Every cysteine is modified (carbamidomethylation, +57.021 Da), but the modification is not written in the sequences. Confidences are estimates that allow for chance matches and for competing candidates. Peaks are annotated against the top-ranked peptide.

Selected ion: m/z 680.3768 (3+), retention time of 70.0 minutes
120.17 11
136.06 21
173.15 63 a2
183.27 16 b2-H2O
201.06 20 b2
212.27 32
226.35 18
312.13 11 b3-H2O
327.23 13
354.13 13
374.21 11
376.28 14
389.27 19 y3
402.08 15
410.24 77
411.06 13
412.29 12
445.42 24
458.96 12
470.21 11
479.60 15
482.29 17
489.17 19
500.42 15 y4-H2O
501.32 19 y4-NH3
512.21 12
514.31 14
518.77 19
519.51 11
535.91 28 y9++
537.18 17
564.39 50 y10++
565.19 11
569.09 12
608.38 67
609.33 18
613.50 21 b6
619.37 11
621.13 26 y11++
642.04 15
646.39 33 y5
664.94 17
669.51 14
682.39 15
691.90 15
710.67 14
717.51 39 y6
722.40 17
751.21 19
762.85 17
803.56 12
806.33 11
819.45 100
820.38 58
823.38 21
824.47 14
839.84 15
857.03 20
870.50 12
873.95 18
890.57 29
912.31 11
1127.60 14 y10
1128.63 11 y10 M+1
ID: VTEIVAVSIGPQQAQETLR [secure]
Formula: C88H151N25O30
Matched intensity: 28%

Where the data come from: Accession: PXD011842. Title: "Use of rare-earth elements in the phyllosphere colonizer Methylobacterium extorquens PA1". Species sampled: Methylorubrum extorquens PA1. Sample details: strain: PA1; material: bacterial cells. Digest: trypsin. Recorded with HCD fragmentation (instrument: Orbitrap Fusion). MS2 resolution: low (0.5 m/z tolerance).